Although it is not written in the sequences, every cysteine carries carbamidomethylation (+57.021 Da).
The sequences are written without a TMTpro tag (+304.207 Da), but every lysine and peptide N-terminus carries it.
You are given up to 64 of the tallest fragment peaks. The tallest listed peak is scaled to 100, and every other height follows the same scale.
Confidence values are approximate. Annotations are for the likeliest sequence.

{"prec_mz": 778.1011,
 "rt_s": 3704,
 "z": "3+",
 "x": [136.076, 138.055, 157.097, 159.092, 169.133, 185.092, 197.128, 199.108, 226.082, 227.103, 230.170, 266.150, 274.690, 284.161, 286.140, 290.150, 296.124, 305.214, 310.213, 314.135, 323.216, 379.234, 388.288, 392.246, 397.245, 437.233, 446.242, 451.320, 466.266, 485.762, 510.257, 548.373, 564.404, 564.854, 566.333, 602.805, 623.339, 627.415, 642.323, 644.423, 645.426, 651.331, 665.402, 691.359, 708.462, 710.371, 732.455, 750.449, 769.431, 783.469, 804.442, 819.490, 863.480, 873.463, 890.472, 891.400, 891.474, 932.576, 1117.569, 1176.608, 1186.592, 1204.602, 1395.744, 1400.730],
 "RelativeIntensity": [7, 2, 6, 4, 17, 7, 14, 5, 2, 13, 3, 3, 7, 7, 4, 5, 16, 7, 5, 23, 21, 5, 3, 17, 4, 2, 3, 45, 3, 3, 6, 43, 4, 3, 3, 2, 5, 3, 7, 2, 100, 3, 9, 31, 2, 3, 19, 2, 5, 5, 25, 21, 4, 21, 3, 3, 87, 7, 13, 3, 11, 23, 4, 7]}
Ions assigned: 451.32 is y1, 548.37 is y2, 274.69 is y2^2, 645.43 is y3, 323.22 is y3^2, 732.46 is y4, 819.49 is y5, 932.58 is y6, 564.85 is y8^2, 392.25 is b1, 691.36 is b4, 804.44 is b5, 891.47 is b6, 1117.57 is b8, 1204.60 is b9, 1400.73 is b11, 627.42 is y3-H2O, 873.46 is b6-H2O, 1186.59 is b9-H2O, 863.48 is a6, 1176.61 is a9, 157.10 is int. PS-CO, 169.13 is int. PV-CO, 185.09 is int. PS, 197.13 is int. PV, 199.11 is int. PE-CO, 227.10 is int. PE, 266.15 is int. SPV-H2O, 284.16 is int. SPV, 296.12 is int. SPE-H2O, 310.21 is int. PVL, 314.14 is int. SPE, 397.25 is int. SPVL, 510.26 is int. PESPV, 623.34 is int. PESPVL, 305.21 is cleaved tag
Best match: SPSDLSPESPVLSSPPK
Est. probability: 99%
Monoisotopic mass: 2331.2819 Da
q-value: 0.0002
Observed mass: 2331.281 Da

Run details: organism=Mus musculus. Sample details: extract: streptavidin-enriched biotinylated proteins; fraction: fraction 5. The peptides come from proteins digested with trypsin. Peptides were fragmented with HCD.